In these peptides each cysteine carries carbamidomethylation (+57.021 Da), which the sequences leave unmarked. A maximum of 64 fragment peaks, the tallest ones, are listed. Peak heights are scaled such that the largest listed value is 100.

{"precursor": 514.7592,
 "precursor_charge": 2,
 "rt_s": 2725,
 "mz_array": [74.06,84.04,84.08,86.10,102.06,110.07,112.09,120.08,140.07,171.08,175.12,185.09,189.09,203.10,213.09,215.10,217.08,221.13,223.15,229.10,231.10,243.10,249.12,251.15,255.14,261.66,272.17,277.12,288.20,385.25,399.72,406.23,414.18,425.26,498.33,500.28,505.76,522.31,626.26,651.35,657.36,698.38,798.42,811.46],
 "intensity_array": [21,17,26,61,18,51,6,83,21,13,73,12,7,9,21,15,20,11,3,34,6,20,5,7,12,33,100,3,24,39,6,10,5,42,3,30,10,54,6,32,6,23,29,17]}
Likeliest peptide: ETFEHIPR, secure
Modifications: none; Calculated monoisotopic mass: 1027.5087 Da; Precursor mass error: -4.7 ppm; Intensity explained: 68%; Backbone bonds with an ion: 6 of 7; Measured neutral mass: 1027.504 Da
Fragment ions: 175.12 y(1) | 272.17 y(2) | 385.25 y(3) | 522.31 y(4) | 261.66 y(4)^2+ | 651.35 y(5) | 798.42 y(6) | 399.72 y(6)^2+ | 231.10 b(2) | 255.14 y(2)-NH3 | 213.09 b(2)-H2O | 102.06 a(1) | 203.10 a(2) | 221.13 internal TF-CO | 223.15 internal HI-CO | 249.12 internal TF | 251.15 internal HI | 277.12 internal FE | 414.18 internal FEH | 74.06 immonium T | 84.04 immonium E-H2O | 86.10 immonium L/I | 110.07 immonium H | 112.09 immonium R-NH3 | 120.08 immonium F

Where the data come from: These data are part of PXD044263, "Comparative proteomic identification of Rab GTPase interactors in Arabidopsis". Organism of origin: Arabidopsis thaliana. The protein sample was treated with trypsin for digestion. Acquisition was done on Q Exactive.